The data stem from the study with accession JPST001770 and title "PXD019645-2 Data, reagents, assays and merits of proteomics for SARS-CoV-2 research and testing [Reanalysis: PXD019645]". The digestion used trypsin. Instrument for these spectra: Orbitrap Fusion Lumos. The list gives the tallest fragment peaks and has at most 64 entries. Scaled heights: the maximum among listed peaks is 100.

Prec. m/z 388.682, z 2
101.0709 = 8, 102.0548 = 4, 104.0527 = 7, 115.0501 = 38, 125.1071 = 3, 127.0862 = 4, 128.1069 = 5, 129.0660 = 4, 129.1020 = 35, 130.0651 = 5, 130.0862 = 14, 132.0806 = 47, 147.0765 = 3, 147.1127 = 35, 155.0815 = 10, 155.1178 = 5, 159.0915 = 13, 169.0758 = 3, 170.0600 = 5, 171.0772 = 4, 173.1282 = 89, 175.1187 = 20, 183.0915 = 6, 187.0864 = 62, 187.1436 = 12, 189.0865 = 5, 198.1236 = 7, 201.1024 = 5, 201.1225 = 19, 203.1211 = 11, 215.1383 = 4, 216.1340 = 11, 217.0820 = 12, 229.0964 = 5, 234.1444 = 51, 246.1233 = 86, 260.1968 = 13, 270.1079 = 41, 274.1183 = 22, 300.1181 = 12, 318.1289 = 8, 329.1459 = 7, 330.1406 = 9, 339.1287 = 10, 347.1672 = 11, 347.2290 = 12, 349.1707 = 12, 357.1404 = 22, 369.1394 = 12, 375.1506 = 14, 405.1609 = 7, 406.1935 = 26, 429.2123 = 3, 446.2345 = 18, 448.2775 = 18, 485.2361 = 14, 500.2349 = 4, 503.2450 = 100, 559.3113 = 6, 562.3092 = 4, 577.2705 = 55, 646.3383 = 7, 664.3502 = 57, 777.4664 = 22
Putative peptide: SWPGDSK
Estimated confidence: very high
Modified residues: none
Molecular formula: C34H49N9O12
Backbone bonds with an ion: 5 of 6
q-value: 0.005
Order not shown by the fragments: S1-W2
What each peak is:
129.10	y1-H2O
130.09	y1-NH3
147.11	y1
159.09	immonium W
216.13	y2-H2O
234.14	y2
246.12	a2
270.11	internal PGD
274.12	b2
349.17	y3
357.14	internal PGDS
406.19	y4
485.24	y5-H2O
503.25	y5